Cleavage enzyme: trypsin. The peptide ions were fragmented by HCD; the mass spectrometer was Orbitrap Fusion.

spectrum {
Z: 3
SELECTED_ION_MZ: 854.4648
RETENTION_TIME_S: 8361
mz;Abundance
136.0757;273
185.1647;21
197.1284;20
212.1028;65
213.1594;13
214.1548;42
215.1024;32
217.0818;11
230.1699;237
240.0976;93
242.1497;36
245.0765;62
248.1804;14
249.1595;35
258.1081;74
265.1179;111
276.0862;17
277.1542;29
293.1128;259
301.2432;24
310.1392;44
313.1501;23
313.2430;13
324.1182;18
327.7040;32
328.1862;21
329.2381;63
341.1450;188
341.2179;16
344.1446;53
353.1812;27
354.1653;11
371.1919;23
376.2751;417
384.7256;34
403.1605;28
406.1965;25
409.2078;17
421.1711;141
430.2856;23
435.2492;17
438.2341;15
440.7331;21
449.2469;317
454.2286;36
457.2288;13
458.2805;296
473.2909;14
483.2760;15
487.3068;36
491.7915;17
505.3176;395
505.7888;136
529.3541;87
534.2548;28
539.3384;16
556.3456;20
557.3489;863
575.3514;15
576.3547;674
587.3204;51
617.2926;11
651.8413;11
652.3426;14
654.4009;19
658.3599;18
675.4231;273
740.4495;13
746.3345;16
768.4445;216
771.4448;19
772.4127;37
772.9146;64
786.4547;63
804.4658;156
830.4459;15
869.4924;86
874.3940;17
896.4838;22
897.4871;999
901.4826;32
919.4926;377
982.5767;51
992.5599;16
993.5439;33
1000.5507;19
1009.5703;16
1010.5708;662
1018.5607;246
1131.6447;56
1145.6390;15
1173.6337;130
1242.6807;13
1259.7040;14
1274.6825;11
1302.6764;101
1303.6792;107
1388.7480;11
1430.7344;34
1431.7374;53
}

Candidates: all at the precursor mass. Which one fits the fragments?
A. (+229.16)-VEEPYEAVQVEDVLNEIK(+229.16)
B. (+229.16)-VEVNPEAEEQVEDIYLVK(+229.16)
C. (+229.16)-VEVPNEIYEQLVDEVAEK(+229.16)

Choice C, (+229.16)-VEVPNEIYEQLVDEVAEK(+229.16).

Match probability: 99%
Marked peaks: 897.4871 -> b6 | 557.3489 -> b3 | 576.3547 -> y3 | 1010.5708 -> b7 | 376.2751 -> y1 | 505.3176 -> y2 | 919.4926 -> y6 | 458.2805 -> b2 | 136.0757 -> Imm-Y | 675.4231 -> y4 | 293.1128 -> int(YE) | 1018.5607 -> y7 | 230.1699 -> intact tag | 768.4445 -> b5 | 341.1450 -> int(PNE) | 804.4658 -> y5 | 421.1711 -> int(YEQ) | 1173.6337 -> b8 | 265.1179 -> int(YE-CO) | 1303.6792 -> b9 M+1 | 1302.6764 -> b9 | 240.0976 -> int(EQ-H2O) | 529.3541 -> a3 | 869.4924 -> a6 | 258.1081 -> int(EQ) | 212.1028 -> int(PN) | 786.4547 -> y5-H2O | 329.2381 -> b1 | 245.0765 -> int(DE) | 1131.6447 -> y8 | 344.1446 -> int(VDE) | 1431.7374 -> b10 M+1 | 982.5767 -> a7 | 214.1548 -> int(QL-CO) | 487.3068 -> y2-H2O | 242.1497 -> int(QL) | 454.2286 -> int(PNEI) | 249.1595 -> int(IY-CO) | 1430.7344 -> b10 | 993.5439 -> b7-NH3 | 901.4826 -> y6-H2O | 215.1024 -> int(VD) | 277.1542 -> int(IY) | 534.2548 -> int(IYEQ) | 403.1605 -> int(YEQ-H2O) | 353.1812 -> int(EQL-H2O) | 406.1965 -> int(EIY) | 301.2432 -> a1 | 430.2856 -> a2 | 371.1919 -> int(EQL) | 185.1647 -> int(LV-CO) | 328.1862 -> int(LVD) | 197.1284 -> int(VP) | 654.4009 -> b4 | 1000.5507 -> y7-H2O | 539.3384 -> b3-H2O | 341.2179 -> int(QLV) | 746.3345 -> int(PNEIYE) | 992.5599 -> b7-H2O | 1145.6390 -> a8 | 1259.7040 -> y9 | 1242.6807 -> y9-NH3 | 457.2288 -> int(LVDE) | 213.1594 -> int(LV) | 740.4495 -> a5 | 617.2926 -> int(PNEIY) | 1388.7480 -> y10 | 217.0818 -> int(DE-CO) | 1274.6825 -> a9